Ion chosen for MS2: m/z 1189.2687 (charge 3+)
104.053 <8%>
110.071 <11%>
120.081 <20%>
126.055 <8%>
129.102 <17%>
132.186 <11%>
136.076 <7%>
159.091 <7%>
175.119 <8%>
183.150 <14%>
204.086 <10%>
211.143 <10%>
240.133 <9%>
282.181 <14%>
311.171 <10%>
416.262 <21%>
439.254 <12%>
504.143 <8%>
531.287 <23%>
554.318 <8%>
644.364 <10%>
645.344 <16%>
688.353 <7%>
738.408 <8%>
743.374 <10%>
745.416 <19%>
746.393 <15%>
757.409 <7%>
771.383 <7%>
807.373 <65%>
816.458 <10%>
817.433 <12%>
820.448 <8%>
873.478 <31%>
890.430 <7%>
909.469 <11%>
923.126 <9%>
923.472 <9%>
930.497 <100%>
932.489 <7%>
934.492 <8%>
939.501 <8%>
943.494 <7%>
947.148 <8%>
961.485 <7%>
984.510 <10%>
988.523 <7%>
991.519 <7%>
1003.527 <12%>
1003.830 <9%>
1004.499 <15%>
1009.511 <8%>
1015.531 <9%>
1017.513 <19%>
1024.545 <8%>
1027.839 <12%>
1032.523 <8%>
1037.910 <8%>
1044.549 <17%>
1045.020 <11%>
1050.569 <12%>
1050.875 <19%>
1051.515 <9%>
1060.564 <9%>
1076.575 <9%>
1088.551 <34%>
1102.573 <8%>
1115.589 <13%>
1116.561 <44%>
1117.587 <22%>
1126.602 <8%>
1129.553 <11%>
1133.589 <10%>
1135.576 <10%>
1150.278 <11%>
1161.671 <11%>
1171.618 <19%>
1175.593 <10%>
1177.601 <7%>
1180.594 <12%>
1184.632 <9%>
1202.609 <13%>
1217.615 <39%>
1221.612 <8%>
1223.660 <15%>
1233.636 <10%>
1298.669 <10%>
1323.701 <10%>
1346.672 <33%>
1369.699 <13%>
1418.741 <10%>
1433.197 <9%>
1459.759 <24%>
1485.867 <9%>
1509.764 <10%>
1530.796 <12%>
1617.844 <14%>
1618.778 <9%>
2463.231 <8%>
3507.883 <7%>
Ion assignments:
175.119	y(1)
416.262	y(4)
531.287	y(5)
644.364	y(6)
745.416	y(7)
816.458	y(8)
873.478	y(9)
930.497	y(10)
1116.561	y(11)
1217.615	y(12)
1346.672	y(13)
1459.759	y(14)
1530.796	y(15)
1617.844	y(16)
807.373	b(7)
1017.513	b(9)
1088.551	b(10)
1298.669	b(12)
743.374	b(7)-64
1024.545	b(10)-64
1509.764	b(14)-17
1009.511	b(19)-18^2+
1045.020	b(20)-18^2+
183.150	internal-LP-28
211.143	internal-LP
282.181	internal-PIA
439.254	internal-PILD
104.053	M immonium
120.081	F immonium
159.091	W immonium
Hits:
* MKTADM[Oxidation]LPIAPILDSMGFSALETWGGATIDAGLR (prob. 0.70)
* M[Oxidation]KTADMLPIAPILDSMGFSALETWGGATIDAGLR (prob. 0.30)
Source protein: Methylmalonyl-CoA carboxytransferase (Amuc_2034, B2UP73) | Organism: Akkermansia muciniphila | Neutral mass: 3564.784 Da

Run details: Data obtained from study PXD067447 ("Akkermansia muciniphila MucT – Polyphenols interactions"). The sample derives from Akkermansia muciniphila ATCC BAA-835. Sample details: strain: MucT (ATCC BAA-835); material: cells; medium: basal medium; treatment: vehicle control; time: 21 h. Proteolysis was carried out with trypsin. For these measurements the instrument was Orbitrap Exploris 480 and fragmentation was done by HCD.